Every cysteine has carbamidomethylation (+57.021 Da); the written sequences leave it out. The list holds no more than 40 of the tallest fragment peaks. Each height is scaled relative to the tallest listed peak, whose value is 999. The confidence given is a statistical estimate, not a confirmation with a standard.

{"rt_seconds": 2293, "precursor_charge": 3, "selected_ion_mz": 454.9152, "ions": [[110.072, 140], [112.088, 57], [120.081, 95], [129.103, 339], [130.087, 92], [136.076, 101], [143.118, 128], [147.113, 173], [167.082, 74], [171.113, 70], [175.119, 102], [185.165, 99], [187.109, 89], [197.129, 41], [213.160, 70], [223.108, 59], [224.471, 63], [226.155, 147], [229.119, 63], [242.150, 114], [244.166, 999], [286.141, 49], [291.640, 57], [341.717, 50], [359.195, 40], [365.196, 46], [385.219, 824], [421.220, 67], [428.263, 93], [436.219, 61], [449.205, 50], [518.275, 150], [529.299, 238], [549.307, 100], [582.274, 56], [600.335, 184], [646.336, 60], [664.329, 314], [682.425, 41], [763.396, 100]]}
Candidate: KSYGIDVAGIDPK, secure, 99%
Modifications: none
Formula: C61H99N15O20
Backbone bonds with an ion: 8 of 12
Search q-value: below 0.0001
Order not fixed by the main ion series: K1-G4, G9-I10
Annotation:
y2 244.17
y1-H2O 129.10
b6 664.33
y5 529.30
y6 600.34
y1 147.11
y2-H2O 226.16
int. GI-CO 143.12
int. AGI 242.15
immonium Y 136.08
b5 549.31
b7 763.40
y1-NH3 130.09
int. GI 171.11
int. ID 229.12
b4 436.22
int. YGID 449.21
int. GID 286.14
y3 359.20

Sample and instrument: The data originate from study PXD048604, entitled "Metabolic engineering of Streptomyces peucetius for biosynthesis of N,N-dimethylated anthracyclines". Derived from Streptomyces peucetius subsp. caesius. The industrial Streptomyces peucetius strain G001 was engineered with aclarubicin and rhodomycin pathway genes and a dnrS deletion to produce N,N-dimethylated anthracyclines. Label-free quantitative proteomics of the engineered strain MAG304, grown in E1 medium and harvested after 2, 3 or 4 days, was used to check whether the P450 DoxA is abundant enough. Proteins were digested with trypsin. Acquisition: HCD on Q Exactive HF.